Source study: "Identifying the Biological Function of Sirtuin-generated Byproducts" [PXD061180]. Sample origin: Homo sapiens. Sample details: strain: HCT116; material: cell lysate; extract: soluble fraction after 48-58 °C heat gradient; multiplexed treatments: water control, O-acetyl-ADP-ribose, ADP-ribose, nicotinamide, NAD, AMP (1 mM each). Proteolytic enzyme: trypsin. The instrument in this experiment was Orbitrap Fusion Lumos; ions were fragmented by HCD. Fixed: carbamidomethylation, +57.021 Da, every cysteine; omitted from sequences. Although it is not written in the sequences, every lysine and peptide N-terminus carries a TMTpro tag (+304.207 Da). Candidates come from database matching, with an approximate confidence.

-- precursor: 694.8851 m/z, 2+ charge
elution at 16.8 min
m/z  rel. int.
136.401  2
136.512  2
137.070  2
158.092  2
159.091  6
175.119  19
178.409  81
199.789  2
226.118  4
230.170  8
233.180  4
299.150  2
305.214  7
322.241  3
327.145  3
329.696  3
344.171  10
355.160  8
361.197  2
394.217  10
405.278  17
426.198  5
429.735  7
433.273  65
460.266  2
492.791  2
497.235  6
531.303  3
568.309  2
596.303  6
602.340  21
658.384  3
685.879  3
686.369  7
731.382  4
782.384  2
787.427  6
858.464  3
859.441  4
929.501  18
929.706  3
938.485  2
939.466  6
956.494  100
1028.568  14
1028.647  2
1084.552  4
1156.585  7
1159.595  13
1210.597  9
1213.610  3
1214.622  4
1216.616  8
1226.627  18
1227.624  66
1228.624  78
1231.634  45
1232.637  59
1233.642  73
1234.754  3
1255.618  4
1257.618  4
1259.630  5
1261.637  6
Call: QPQEAAVWR, probability 99%
Modifications: only the fixed ones | Formula: C56[13C]7H98N16[15N]2O17 | Calculated monoisotopic mass: 1387.7533 Da | Share of listed intensity explained: 39% | Bond coverage: 8 of 8 | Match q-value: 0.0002 | Protein match: Prenylcysteine oxidase 1-like (PCYOX1L, Q8NBM8) | Residues: 387-395 | Order not fixed by the main ion series: none
Annotated peaks:
956.49  y8
433.27  b1
602.34  y5
175.12  y1
929.50  b6
405.28  a1
1028.57  b7
344.17  y2-NH3
355.16  int(PQE)
686.37  precursor-NH3^2
305.21  intact tag
159.09  imm W
596.30  int(PQEAAV)
497.24  int(PQEAA)
939.47  y8-NH3
787.43  b4
426.20  int(PQEA)
731.38  y6
859.44  y7
531.30  y4
858.46  b5
658.38  b3
685.88  precursor-H2O^2
158.09  y1-NH3
361.20  y2
460.27  y3
938.49  y8-H2O